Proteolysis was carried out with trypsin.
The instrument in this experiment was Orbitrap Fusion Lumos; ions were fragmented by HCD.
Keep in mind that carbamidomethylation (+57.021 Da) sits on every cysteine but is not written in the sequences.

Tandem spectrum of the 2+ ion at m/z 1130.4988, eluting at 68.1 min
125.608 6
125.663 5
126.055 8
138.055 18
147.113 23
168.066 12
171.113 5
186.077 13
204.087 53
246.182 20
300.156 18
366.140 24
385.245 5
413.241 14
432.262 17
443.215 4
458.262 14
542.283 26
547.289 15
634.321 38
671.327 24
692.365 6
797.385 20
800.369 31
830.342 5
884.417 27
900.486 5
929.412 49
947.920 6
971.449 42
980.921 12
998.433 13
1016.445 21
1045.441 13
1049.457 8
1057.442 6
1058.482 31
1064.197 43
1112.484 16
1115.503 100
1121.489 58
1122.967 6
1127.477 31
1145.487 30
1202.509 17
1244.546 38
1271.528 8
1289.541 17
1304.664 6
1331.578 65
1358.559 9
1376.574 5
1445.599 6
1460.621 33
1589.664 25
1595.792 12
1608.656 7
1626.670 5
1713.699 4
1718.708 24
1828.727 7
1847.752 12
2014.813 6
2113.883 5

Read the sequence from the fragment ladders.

Precursor neutral mass is 2258.983 Da (m/z 1130.4988, charge state 2+).

y ladder from the C-terminus, baseline water + proton = 19.018:
y1 147.113: +128.095 = K
y2 246.182: +99.069 = V
y3 432.262: +186.080 = W
y4 547.289: +115.027 = D
y5 634.321: +87.032 = S
y6 797.385: +163.064 = Y
y7 884.417: +87.032 = S
y8 971.449: +87.032 = S
y9 1058.482: +87.033 = S
y10 1115.503: +57.021 = G
y11 1244.546: +129.043 = perhaps E
y12 1331.578: +87.032 = S
y13 1460.621: +129.043 = perhaps E
y14 1589.664: +129.043 = E
y15 1718.708: +129.044 = E
y16 1847.752: +129.044 = E
Difference between MH+ and the last y ion: 412.24 = unidentified residues

The b-ion series, read from the N-terminus, with a start of 1.007 (one proton):
b2 171.113: +170.106 = a gap that could be A + V, or G + L/I
b3 300.156: +129.043 = E
b4 413.241: +113.085 = L/I
b5 542.283: +129.042 = E
b6 671.327: +129.044 = E
b7 800.369: +129.042 = E
b8 929.412: +129.043 = perhaps E
b9 1016.445: +87.033 = S
b10 1145.487: +129.042 = perhaps E
b11 1202.509: +57.022 = G
b12 1289.541: +87.032 = S
b13 1376.574: +87.033 = S
b15 1626.670: +250.096 = a gap that could be S + Y
b16 1713.699: +87.029 = S
b17 1828.727: +115.028 = D
b18 2014.813: +186.086 = W
b19 2113.883: +99.070 = V
From the last b ion to the whole peptide (MH+ - H2O): 128.10 = K

Sequence with mass gaps: <gap 170.106>ELEEE<gap 129.043>S<gap 129.042>GSSSYSDWVK. Leu and Ile weigh the same, so both are written L.

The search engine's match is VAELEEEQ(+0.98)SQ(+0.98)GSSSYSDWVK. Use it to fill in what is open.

VA weighs 170.106, for the gap of 170.106.
Q(+0.98) weighs 129.043, for the gap of 129.043.
Q(+0.98) weighs 129.043, for the gap of 129.042.
Calculated mass 2258.970 Da; observed 2258.983 Da.

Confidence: 99%
Peak annotations:
* 147.113 = y1
* 171.113 = b2
* 246.182 = y2
* 300.156 = b3
* 385.245 = a4
* 413.241 = b4
* 432.262 = y3
* 443.215 = int AELE
* 542.283 = b5
* 547.289 = y4
* 634.321 = y5
* 671.327 = b6
* 797.385 = y6
* 800.369 = b7
* 884.417 = y7
* 929.412 = b8
* 971.449 = y8
* 980.921 = y17²⁺
* 998.433 = b9-H2O
* 1016.445 = b9
* 1045.441 = y18²⁺
* 1058.482 = y9
* 1115.503 = y10
* 1121.489 = precursor-H2O²⁺
* 1127.477 = b10-H2O
* 1145.487 = b10
* 1202.509 = b11
* 1244.546 = y11
* 1271.528 = b12-H2O
* 1289.541 = b12
* 1331.578 = y12
* 1358.559 = b13-H2O
* 1376.574 = b13
* 1445.599 = b14-H2O
* 1460.621 = y13
* 1589.664 = y14
* 1608.656 = b15-H2O
* 1626.670 = b15
* 1713.699 = b16
* 1718.708 = y15
* 1828.727 = b17
* 1847.752 = y16
* 2014.813 = b18
* 2113.883 = b19